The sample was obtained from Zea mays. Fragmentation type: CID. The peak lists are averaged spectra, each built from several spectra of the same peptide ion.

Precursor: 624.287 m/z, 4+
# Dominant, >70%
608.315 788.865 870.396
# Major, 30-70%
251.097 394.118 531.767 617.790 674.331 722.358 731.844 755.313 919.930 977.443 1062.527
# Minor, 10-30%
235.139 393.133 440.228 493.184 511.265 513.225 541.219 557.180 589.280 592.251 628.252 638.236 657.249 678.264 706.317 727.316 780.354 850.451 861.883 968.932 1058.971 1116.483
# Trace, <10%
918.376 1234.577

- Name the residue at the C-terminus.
  R, arginine.

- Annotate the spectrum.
  440.23 -> y3 | 511.27 -> y4 | 608.32 -> y5 | 722.36 -> y6 | 850.45 -> y7 | 1062.53 -> y9 | 531.77 -> y9++ | 589.28 -> y10++ | 1234.58 -> y11 | 617.79 -> y11++ | 674.33 -> y12++ | 731.84 -> y13++ | 788.87 -> y14++ | 870.40 -> y15++ | 919.93 -> y16++ | 977.44 -> y17++ | 1058.97 -> y18++ | 706.32 -> y18+++ | 1116.48 -> y19++ | 541.22 -> b4 | 755.31 -> b6 | 918.38 -> b7 | 780.35 -> y14-NH3++ | 861.88 -> y15-NH3++ | 968.93 -> y17-NH3++ | 638.24 -> b5-H2O | 235.14 -> a2 | 513.23 -> a4 | 727.32 -> a6 | 393.13 -> int. YND | 394.12 -> int. DYD | 493.18 -> int. DYDV | 557.18 -> int. YDYD

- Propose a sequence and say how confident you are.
  1. VYDYDVYNDLGDPDKNPAHQR [99%]

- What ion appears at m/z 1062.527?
  m/z 1062.527 is y9: the last 9 residues (PDKNPAHQR), charge 1+.

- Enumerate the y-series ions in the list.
  y3, y4, y5, y6, y7, y9, y10, y11, y12, y13, y14, y15, y16, y17, y18 and y19.

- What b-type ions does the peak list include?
  b4, b6 and b7.